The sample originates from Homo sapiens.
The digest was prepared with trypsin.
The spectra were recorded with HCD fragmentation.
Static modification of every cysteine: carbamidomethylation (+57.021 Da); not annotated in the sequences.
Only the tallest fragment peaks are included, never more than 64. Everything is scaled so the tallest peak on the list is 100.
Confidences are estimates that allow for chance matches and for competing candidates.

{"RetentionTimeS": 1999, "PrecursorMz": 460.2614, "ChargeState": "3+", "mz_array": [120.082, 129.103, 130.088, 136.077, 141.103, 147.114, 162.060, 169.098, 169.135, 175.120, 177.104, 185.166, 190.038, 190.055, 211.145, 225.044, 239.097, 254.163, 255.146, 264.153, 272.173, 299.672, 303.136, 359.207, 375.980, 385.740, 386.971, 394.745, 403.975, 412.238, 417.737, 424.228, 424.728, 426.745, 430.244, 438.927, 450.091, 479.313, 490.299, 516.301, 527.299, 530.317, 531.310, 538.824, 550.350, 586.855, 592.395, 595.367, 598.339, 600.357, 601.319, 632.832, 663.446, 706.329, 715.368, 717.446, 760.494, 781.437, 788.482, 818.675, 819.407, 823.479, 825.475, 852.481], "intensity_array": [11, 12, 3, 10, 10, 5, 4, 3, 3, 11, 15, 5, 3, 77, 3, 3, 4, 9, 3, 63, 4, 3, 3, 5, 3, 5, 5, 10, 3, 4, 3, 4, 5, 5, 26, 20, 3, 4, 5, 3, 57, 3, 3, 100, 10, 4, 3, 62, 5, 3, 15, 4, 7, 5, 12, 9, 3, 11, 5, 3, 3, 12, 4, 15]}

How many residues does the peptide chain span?
12 residues long.

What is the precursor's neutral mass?
It comes to 1377.762 Da, via (m/z − 1.00728) × 3.

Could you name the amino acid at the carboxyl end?
The residue is arginine (R).

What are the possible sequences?
1. [Acetyl]-M[Oxidation]LPRPKAPASPR (99%)

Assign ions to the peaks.
int AP-28 (141.103), a1 (162.060), int AP (169.098), y1 (175.120), b1 (190.055), int LP (211.145), y2-18 (254.163), y2-17 (255.146), y5(2+) (264.153), y2 (272.173), y6(2+) (299.672), b2 (303.136), y3 (359.207), b7-18(2+) (417.737), b7(2+) (426.745), y4 (430.244), p-64(3+) (438.927), int PRPK (479.313), y9(2+) (490.299), y5 (527.299), y10-17(2+) (530.317), y10(2+) (538.824), int PRPKA (550.350), y11-17(2+) (586.855), y11(2+) (595.367), y6 (598.339), b6-64 (717.446), b6 (781.437), b7-64 (788.482), y8 (823.479), b7 (852.481)

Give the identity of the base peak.
m/z 538.824 corresponds to y10(2+), i.e. the last 10 residues (PRPKAPASPR), charge 2+.